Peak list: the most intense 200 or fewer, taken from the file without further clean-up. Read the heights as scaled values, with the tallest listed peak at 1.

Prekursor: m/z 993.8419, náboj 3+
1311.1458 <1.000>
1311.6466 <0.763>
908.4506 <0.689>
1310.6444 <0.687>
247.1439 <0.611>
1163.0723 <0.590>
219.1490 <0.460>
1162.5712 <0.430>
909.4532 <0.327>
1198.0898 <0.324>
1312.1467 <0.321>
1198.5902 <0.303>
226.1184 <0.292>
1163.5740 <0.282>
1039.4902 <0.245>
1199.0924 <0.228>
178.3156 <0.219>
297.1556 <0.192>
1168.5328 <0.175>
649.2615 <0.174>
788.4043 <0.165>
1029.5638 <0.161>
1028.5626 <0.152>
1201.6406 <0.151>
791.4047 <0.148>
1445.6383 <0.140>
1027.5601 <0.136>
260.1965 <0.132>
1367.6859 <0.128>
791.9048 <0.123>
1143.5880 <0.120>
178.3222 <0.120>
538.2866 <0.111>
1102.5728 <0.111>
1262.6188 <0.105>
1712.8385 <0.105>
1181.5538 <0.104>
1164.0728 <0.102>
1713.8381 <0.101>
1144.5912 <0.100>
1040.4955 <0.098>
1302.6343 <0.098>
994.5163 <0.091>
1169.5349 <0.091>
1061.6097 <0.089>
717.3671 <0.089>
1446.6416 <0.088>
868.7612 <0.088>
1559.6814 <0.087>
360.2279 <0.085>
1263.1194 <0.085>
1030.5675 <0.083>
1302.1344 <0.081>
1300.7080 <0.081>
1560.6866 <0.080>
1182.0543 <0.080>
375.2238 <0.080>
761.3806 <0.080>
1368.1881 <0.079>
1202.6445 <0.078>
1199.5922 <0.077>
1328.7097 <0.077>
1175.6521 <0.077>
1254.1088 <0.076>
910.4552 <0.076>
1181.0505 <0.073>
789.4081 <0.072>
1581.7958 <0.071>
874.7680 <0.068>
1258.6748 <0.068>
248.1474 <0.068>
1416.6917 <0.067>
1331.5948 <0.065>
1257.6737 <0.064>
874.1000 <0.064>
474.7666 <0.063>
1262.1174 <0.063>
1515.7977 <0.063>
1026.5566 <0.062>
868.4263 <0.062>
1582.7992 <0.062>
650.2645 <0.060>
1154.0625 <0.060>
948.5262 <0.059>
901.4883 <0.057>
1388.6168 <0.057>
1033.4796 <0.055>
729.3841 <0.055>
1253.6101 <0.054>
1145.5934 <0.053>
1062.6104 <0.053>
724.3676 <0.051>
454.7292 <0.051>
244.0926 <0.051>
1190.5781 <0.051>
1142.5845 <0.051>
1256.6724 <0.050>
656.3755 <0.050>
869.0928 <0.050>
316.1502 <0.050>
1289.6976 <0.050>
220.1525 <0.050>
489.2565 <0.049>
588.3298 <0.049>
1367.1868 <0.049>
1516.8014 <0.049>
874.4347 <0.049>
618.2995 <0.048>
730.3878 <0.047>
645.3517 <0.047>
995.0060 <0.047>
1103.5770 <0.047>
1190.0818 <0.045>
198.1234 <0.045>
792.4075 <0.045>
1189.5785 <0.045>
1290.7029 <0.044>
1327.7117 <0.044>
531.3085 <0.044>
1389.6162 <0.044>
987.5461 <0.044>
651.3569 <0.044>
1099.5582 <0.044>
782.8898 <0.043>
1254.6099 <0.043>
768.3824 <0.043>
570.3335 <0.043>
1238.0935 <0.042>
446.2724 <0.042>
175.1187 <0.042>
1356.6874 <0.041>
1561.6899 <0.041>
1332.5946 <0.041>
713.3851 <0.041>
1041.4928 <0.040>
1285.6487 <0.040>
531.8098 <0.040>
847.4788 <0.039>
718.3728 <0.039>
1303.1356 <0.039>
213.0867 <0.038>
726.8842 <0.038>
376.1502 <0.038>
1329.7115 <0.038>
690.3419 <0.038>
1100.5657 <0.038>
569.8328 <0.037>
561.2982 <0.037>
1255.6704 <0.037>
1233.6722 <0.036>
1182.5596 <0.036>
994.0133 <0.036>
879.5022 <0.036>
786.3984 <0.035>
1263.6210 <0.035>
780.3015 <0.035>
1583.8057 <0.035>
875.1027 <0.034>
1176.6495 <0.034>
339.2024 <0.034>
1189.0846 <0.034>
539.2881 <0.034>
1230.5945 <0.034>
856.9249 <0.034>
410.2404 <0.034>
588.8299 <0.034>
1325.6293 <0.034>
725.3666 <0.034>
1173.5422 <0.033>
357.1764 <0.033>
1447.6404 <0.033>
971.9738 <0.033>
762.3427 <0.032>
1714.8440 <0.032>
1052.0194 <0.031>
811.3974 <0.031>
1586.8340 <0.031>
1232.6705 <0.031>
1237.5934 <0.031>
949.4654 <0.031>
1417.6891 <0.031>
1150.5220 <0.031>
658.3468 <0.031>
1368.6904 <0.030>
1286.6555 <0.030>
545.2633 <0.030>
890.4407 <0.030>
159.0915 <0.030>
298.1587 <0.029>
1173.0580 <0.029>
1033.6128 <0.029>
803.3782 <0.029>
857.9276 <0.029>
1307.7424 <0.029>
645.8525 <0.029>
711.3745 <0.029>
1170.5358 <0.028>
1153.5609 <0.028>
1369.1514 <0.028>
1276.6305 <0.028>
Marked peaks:
- y2 +IK, 260.1965
- y3 +D, 375.2238
- y4 +Y, 538.2866
- y5 +W, 724.3676
- y6 +S, 811.3974
- y7 +P, 908.4506
- y7(2+), 454.7292
- y8 +M, 1039.4902
- y9 +E, 1168.5328
- y10 +Y, 1331.5948
- y11 +G, 1388.6168
- y12 +G, 1445.6383
- y13 +N, 1559.6814
- y20(2+), 1162.5712
- y21(2+) +A, 1198.0898
- y22(2+) +Q, 1262.1174
- y23(2+) +P, 1310.6444
- y23(3+), 874.1000
- y24(2+) +L, 1367.1868
- b2 +FV, 247.1439
- b3 +L, 360.2279
- b6 +PQA, 656.3755
- b12, 1307.7424
- y7-18, 890.4407
- y9-18, 1150.5220
- y20-18(2+), 1153.5609
- y20-17(2+), 1154.0625
- y21-18(2+), 1189.0846
- y22-17(2+), 1253.6101
- y23-17(2+), 1302.1344
- a2, 219.1490
- internal PQ-28, 198.1234
- internal PQ, 226.1184
- internal PQA, 297.1556
- internal LPQ, 339.2024
- internal LPQA, 410.2404
- internal PSWYD, 649.2615
- internal PQAPTR, 651.3569
- internal PSWYDI, 762.3427
- imm W, 159.0915
- a2+i, 220.1525
- b2+i, 248.1474
- internal PQA+i, 298.1587
- y4+i, 539.2881
- internal PSWYD+i, 650.2645
- y5+i, 725.3666
- y23(3+)+i, 874.4347
- y23(3+)+2i, 874.7680
- y23(3+)+3i, 875.1027
- y7+i, 909.4532
- y7+2i, 910.4552
- y8+i, 1040.4955
- y8+2i, 1041.4928
- y20(2+)+i, 1163.0723
- y20(2+)+2i, 1163.5740
- y20(2+)+3i, 1164.0728
- y9+i, 1169.5349
- y9+2i, 1170.5358
- y21-18(2+)+i, 1189.5785
- y21-18(2+)+2i, 1190.0818
- y21-18(2+)+3i, 1190.5781
- y21(2+)+i, 1198.5902
- y21(2+)+2i, 1199.0924
- y21(2+)+3i, 1199.5922
- y22-17(2+)+i, 1254.1088
- y22-17(2+)+2i, 1254.6099
- y22(2+)+i, 1262.6188
- y22(2+)+2i, 1263.1194
- y22(2+)+3i, 1263.6210
- y23-17(2+)+i, 1302.6343
- y23-17(2+)+2i, 1303.1356
- y23(2+)+i, 1311.1458
- y23(2+)+2i, 1311.6466
- y23(2+)+3i, 1312.1467
- y10+i, 1332.5946
- y24(2+)+i, 1367.6859
- y24(2+)+2i, 1368.1881
- y24(2+)+3i, 1368.6904
- y11+i, 1389.6162
- y12+i, 1446.6416
- y12+2i, 1447.6404
- y13+i, 1560.6866
- y13+2i, 1561.6899
Best match: FVLPQAPTRPVTINGGYEMPSWYDIK
Conf.: very strong
Alternatives: n/a
Modifications: none
Monoisotopic mass: 2978.5001 Da
Mass error: +1.3 ppm
Intensity explained: 64%
Cleavages seen: 18 of 25
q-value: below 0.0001
Order taken from the database: F1-V2, P7-T12, I25-K26

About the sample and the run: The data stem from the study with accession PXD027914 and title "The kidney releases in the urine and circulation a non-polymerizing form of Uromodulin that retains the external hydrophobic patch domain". The sample: organism: Homo sapiens; method: Orbitrap Fusion Lumos, trypsin digest, EThcD. Proteolytic enzyme: trypsin. The method of fragmentation was HCD.